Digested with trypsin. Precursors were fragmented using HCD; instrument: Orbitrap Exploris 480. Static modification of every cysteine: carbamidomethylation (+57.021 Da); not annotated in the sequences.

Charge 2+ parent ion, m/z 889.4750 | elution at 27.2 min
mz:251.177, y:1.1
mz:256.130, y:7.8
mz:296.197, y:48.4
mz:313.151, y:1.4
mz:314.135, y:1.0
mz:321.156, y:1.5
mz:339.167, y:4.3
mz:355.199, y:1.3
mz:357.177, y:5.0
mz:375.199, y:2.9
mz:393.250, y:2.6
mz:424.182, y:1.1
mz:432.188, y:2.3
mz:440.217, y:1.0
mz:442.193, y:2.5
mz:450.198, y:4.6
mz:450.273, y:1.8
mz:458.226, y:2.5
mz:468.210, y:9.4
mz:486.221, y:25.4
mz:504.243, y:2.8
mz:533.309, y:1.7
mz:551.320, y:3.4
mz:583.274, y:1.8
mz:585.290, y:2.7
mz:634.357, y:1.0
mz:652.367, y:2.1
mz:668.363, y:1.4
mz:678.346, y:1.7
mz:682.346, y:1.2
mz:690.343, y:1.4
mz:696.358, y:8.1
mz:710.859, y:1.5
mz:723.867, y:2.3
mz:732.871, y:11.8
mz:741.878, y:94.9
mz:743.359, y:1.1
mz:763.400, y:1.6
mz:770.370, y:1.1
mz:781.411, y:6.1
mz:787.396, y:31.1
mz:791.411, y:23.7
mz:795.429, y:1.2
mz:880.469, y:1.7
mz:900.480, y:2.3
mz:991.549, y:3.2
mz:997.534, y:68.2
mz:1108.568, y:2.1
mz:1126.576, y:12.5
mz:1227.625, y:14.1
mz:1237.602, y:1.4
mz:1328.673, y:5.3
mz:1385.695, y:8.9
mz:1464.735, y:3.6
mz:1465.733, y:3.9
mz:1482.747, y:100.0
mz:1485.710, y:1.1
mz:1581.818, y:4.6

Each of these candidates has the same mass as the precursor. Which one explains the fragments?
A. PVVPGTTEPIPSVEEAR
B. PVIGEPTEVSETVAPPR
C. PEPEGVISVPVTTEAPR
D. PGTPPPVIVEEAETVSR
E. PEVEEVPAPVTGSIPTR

The answer is A.

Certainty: 0.90
Assignments: {"1482.747": "y14+", "741.878": "y14++", "997.534": "y9+", "296.197": "b3+", "787.396": "y7+", "486.221": "internal PGTTE", "791.411": "y15++", "1227.625": "y11+", "1126.576": "y10+", "732.871": "y14-H2O++", "1385.695": "y13+", "256.130": "internal PGT", "781.411": "b8+", "1328.673": "y12+", "357.177": "internal PGTT", "1581.818": "y15+", "1465.733": "y14-NH3+", "1464.735": "y14-H2O+", "551.320": "b6+", "991.549": "b10+", "375.199": "y3+", "504.243": "y4+", "393.250": "b4+", "900.480": "y8+", "1108.568": "y10-H2O+", "652.367": "b7+", "583.274": "internal PGTTEP", "450.273": "b5+", "533.309": "b6-H2O+", "880.469": "precursor-H2O++", "763.400": "b8-H2O+", "690.343": "y6+", "355.199": "internal VPGT", "770.370": "y7-NH3+", "634.357": "b7-H2O+"}